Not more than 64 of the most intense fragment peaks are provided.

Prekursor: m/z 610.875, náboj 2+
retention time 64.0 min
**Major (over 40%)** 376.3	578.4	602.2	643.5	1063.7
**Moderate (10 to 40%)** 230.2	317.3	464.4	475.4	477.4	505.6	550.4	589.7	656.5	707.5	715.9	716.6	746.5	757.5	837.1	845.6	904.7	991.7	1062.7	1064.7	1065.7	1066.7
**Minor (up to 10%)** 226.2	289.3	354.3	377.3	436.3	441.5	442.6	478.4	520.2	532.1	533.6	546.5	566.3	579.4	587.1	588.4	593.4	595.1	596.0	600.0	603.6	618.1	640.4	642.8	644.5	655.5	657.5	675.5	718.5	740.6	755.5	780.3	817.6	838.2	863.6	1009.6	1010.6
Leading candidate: [+229.1629]-SFNPAVK[+229.1629]
Confidence: 99%
Other candidates: n/a
Theoretical neutral mass: 1219.7331 Da
Intensity explained: 54%
Protein match: FMR1-interacting protein NUFIP1 (NUFIP1, Q9UHK0)
Protein's organism: Homo sapiens
Neutral mass: 1219.735 Da
Fragment matches: y4 = 643.5 | b3 = 578.4 | precursor-H2O++ = 602.2 | y1 = 376.3 | b6 = 845.6 | y5 = 757.5 | y6 = 904.7 | b5 = 746.5 | b2 = 464.4 | y2 = 475.4 | b1 = 317.3 | a3 = 550.4 | y3 = 546.5 | a6 = 817.6 | a2 = 436.3 | b3 isotope = 579.4 | a5 = 718.5 | b4 = 675.5 | y5-NH3 = 740.6 | y4 isotope = 644.5 | a1 = 289.3 | y1 isotope = 377.3

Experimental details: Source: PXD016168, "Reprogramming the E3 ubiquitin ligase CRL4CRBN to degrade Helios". The biological material was derived from Homo sapiens. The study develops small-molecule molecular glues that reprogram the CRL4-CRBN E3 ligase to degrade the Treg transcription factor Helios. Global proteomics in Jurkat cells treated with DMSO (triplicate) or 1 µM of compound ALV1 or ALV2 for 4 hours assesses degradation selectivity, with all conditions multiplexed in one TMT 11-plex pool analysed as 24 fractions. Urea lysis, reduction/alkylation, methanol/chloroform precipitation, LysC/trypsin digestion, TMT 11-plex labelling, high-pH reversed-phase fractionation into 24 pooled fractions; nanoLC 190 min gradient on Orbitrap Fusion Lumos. Sample conditions: run type: fraction series; strain: Jurkat; material: cells; health: T-cell acute lymphoblastic leukemia cell line; time: 4 hours; tmt channels: vehicle (DMSO) x3, ALV1 1 µM, ALV2 1 µM; fraction: 20. For digestion, trypsin was used. Mass spectrometer: Orbitrap Fusion Lumos. Fragmentation method: CID. Fragment m/z values are accurate only to about 0.5.